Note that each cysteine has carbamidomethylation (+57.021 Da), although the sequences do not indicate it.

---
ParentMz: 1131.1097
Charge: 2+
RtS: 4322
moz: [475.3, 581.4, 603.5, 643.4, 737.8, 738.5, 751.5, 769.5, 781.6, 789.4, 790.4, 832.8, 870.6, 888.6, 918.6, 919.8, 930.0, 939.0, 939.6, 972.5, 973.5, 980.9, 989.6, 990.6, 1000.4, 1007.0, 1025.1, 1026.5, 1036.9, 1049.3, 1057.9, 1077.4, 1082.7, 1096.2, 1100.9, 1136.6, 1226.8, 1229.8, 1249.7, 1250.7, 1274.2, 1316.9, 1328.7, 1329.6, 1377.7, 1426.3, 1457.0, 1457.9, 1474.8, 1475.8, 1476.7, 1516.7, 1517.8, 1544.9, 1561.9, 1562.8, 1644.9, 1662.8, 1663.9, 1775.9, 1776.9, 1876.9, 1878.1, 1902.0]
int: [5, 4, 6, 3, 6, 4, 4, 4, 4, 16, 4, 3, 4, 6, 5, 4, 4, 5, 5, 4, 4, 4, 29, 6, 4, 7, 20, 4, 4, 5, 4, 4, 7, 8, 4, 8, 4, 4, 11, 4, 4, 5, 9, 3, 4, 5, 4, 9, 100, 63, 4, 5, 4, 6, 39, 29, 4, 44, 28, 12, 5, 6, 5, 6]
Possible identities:
1. IVATTLTSPQLFAEWKDNVK (0.99)
Explained intensity: 76%
Observed mass: 2260.205 Da
Stretches of unproven order: I1-V2, A3-T4, N18-K20
Peak annotations: [(475.3, "y4"), (581.4, "b6-H2O"), (603.5, "y5"), (769.5, "b8-H2O"), (781.6, "y13++"), (789.4, "y6"), (790.4, "y6 M+1"), (888.6, "y15++"), (918.6, "y7"), (939.0, "y16++"), (972.5, "y8-NH3"), (989.6, "y8"), (990.6, "y8 M+1"), (1025.1, "y18++"), (1136.6, "y9"), (1249.7, "y10"), (1250.7, "y10 M+1"), (1377.7, "y11"), (1457.9, "y12-NH3"), (1474.8, "y12"), (1475.8, "y12 M+1"), (1561.9, "y13"), (1562.8, "y13 M+1"), (1644.9, "y14-H2O"), (1662.8, "y14"), (1663.9, "y14 M+1"), (1775.9, "y15"), (1776.9, "y15 M+1"), (1876.9, "y16"), (1878.1, "y16 M+1"), (1902.0, "b17")]

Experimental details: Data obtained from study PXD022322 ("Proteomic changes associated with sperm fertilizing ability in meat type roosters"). Organism of origin: Gallus gallus. Digestion protease: trypsin. Measured on LTQ Orbitrap Velos. The fragment scans are low resolution (about ±0.5 m/z).